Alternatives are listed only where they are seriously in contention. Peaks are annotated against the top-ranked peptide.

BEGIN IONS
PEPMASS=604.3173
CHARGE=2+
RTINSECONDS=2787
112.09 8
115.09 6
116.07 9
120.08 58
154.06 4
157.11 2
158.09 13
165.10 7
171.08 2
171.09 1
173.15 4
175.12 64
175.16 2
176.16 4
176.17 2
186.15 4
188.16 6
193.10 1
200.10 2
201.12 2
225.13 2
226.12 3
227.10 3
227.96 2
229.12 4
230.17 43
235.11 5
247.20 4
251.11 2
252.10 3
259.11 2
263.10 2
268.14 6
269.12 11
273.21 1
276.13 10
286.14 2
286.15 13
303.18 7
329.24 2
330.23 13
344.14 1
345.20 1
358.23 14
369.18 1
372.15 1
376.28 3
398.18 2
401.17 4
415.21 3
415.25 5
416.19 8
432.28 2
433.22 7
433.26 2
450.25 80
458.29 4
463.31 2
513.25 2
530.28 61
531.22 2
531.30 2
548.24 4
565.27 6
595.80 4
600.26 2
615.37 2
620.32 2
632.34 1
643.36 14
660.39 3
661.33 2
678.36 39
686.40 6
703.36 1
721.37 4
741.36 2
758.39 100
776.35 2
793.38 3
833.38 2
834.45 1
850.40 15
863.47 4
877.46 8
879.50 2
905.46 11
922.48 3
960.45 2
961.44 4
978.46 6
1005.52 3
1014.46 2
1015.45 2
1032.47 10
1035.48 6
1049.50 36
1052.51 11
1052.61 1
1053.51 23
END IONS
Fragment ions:
- 112.09: R-NH3 immonium
- 120.08: F immonium
- 157.11: y1-H2O
- 158.09: y1-NH3
- 175.12: y1
- 201.12: internal-DL-CO
- 229.12: internal-DL
- 230.17: tag ion
- 235.11: internal-DF-CO
- 263.10: internal-DF
- 276.13: internal-FQ
- 286.14: internal-GDL
- 286.15: y2-NH3
- 303.18: y2
- 330.23: a1
- 344.14: internal-DLD
- 358.23: b1
- 401.17: internal-GDLD
- 415.25: b2
- 433.22: y3-NH3
- 450.25: y3
- 513.25: b3-NH3
- 530.28: b3
- 548.24: y4-NH3
- 565.27: y4
- 595.80: precursor-NH3²⁺
- 615.37: a4
- 643.36: b4
- 661.33: y5-NH3
- 678.36: y5
- 741.36: b5-NH3
- 758.39: b5
- 776.35: y6-NH3
- 793.38: y6
- 833.38: y7-NH3
- 850.40: y7
- 877.46: a6
- 905.46: b6
Assignment: (+229.16)-QGDLDFQR, 99%
Modified residues: a TMT 6/10/11-plex tag on the N-terminus
Elemental formula: C49[13C]4H83N14[15N]O17
Bonds covered: 7 of 7
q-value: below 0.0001
Source protein: Alpha-actinin, sarcomeric (Actn, P18091)
Measured neutral mass: 1206.620 Da
Order taken from the database: none

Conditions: The sample material stems from Drosophila melanogaster. The proteins underwent trypsin digestion. Instrument: Orbitrap Fusion (fragmentation by HCD).